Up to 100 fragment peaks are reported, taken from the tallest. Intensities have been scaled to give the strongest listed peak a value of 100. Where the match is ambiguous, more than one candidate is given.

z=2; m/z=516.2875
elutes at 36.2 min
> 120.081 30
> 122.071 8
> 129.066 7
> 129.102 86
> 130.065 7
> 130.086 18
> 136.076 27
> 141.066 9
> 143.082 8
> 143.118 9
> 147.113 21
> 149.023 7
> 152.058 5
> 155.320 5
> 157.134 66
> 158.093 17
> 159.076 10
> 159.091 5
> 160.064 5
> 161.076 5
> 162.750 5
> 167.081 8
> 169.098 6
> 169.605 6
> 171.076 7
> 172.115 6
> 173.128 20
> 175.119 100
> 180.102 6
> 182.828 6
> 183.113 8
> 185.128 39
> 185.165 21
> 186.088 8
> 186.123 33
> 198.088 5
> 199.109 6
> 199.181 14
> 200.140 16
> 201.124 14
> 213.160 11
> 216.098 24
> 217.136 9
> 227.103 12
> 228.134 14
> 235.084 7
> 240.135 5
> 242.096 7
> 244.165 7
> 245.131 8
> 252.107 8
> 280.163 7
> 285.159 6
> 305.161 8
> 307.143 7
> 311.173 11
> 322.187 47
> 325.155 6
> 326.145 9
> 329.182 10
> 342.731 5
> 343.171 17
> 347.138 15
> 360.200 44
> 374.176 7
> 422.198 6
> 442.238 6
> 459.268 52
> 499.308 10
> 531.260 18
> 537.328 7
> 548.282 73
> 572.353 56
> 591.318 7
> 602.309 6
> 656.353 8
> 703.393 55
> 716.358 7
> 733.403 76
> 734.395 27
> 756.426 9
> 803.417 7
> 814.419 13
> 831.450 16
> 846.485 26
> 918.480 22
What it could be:
#1 LSQMLVGQR - 0.99
Mods: none; Precursor error: +1.1 ppm; Bonds covered: 7 of 8; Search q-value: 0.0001; Source protein: Lipoate-protein ligase A (lplA, B4ETM3); Protein positions: 295-303; Precursor neutral mass: 1030.560 Da; Order not shown by the fragments: G7-Q8
Fragment ions:
mz,ion
158.093,y1-NH3
173.128,a2
175.119,y1
183.113,b2-H2O
201.124,b2
311.173,b3-H2O
329.182,b3
343.171,y3-NH3
347.138,SQM internal
360.200,y3
442.238,y4-NH3
459.268,y4
572.353,y5
703.393,y6
814.419,y7-NH3
831.450,y7
918.480,y8

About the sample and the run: Species listed for the study: Candida albicans and Proteus mirabilis HI4320. Sample details: strain: HI4320; medium: KBM cell culture medium; treatment: none (unconditioned medium); time: 5 h. The peptides come from proteins digested with trypsin. The instrument was Q Exactive HF.